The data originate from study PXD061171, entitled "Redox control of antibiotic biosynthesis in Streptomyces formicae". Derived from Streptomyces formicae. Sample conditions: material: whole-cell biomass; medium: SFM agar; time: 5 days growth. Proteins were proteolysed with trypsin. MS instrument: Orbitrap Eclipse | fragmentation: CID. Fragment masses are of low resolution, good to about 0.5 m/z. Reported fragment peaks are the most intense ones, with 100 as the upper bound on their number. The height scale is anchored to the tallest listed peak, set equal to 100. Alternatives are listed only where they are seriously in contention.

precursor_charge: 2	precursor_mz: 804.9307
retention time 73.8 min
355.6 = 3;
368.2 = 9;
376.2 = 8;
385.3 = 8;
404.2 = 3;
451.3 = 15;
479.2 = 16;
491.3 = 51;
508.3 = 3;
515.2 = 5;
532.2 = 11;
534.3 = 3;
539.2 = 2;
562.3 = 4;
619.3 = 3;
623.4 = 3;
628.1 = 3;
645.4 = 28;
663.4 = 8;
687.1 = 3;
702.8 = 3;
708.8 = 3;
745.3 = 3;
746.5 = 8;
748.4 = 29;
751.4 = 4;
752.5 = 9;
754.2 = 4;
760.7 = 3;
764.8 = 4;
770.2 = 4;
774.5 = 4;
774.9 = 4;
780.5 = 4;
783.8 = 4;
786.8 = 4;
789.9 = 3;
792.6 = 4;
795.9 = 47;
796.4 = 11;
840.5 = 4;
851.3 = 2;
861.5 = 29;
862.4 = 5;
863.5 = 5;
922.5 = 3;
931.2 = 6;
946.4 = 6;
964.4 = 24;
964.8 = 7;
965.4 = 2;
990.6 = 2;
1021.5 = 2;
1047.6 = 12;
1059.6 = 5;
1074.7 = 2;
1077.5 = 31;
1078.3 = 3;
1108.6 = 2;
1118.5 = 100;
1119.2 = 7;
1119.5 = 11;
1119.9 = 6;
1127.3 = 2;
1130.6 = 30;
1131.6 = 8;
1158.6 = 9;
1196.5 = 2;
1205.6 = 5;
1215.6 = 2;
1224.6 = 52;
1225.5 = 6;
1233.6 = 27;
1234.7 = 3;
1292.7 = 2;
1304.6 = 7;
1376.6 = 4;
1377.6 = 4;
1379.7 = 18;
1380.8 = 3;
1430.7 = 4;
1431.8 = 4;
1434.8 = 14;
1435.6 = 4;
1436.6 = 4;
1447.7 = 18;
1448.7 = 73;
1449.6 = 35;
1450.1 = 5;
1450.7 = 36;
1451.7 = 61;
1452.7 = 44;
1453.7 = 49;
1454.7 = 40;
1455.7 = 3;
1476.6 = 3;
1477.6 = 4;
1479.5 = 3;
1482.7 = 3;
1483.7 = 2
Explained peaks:
368.2: y3-NH3
376.2: b1
385.3: y3
491.3: b2
532.2: y4
534.3: a3
562.3: b3
619.3: b4
645.4: y5
748.4: b5
774.5: y6
795.9: prec-H2O++
861.5: y7
862.4: y7 iso1
946.4: b7-H2O
964.4: b7
990.6: y8
1047.6: y9
1077.5: b8
1118.5: y10
1215.6: y11-H2O
1224.6: b9
1225.5: b9 iso1
1233.6: y11
1234.7: y11 iso1
1434.8: b11
1435.6: b11 iso1
First choice: [TMTpro]-ADAGESEIFPIR 0.99
Molecular formula: C65[13C]7H114N16[15N]2O23
Bonds covered: 10 of 11
Source protein: Pyrrolo-quinoline quinone repeat domain-containing protein (KY5_3345c, A0A291QA52)
Protein positions: 533-544
Taxon: Streptomyces formicae
Order not fixed by the main ion series: P10-I11